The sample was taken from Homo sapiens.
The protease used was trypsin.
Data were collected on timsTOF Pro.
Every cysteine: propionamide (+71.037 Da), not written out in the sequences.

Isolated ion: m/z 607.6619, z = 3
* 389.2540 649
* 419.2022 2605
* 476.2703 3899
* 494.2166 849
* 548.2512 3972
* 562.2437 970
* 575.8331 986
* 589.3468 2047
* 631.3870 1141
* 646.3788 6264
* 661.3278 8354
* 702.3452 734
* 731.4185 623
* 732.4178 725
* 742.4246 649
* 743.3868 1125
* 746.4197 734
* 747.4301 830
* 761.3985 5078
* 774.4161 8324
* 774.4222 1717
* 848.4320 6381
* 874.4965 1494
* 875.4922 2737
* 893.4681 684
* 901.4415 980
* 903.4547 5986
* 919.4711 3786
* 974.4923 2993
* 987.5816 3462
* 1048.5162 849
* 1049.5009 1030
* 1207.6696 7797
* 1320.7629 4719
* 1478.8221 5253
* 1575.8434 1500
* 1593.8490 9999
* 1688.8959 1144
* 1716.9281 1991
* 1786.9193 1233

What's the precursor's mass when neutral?
1819.964 Da = 3 × (m/z − 1.00728).

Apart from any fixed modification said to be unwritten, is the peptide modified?
None.

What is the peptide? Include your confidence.
NLDGTLGYLLDKETLR
Chance of being right: 99%
Alternatives: none found

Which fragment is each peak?
1593.8490: y14
1207.6696: y10
646.3788: y5
1478.8221: y13
1320.7629: y11
987.5816: y8
1575.8434: y14-18
874.4965: y7
1688.8959: y15-18
575.8331: y9^2
389.2540: y3